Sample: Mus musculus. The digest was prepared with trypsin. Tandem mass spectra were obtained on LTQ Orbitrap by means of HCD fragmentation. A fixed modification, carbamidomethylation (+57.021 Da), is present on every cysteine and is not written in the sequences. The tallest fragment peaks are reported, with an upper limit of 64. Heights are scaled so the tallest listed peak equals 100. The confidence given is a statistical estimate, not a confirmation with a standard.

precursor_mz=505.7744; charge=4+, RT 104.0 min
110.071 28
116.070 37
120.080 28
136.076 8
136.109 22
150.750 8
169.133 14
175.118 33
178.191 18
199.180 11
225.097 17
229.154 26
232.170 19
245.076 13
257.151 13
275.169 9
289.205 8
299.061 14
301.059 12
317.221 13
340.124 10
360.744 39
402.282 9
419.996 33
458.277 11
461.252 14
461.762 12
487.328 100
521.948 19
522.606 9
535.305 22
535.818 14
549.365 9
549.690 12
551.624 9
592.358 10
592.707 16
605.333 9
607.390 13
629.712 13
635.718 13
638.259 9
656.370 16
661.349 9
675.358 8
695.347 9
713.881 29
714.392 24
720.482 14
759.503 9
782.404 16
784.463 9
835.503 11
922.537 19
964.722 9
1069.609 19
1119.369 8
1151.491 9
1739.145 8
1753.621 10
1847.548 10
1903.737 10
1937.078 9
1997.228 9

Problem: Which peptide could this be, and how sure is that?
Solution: (+28.03)-DLISHDELFSDIYK(+28.03)IR (90%)

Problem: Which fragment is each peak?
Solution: 360.744 (y5++) | 116.070 (a1) | 175.118 (y1) | 713.881 (y11++) | 110.071 (H immonium) | 120.080 (F immonium) | 229.154 (a2) | 535.305 (y8++) | 922.537 (y7) | 521.948 (y12+++) | 1069.609 (y8) | 782.404 (y12++) | 656.370 (y10++) | 720.482 (y5) | 607.390 (y4) | 257.151 (b2) | 835.503 (y6) | 340.124 (int SHD) | 136.076 (Y immonium)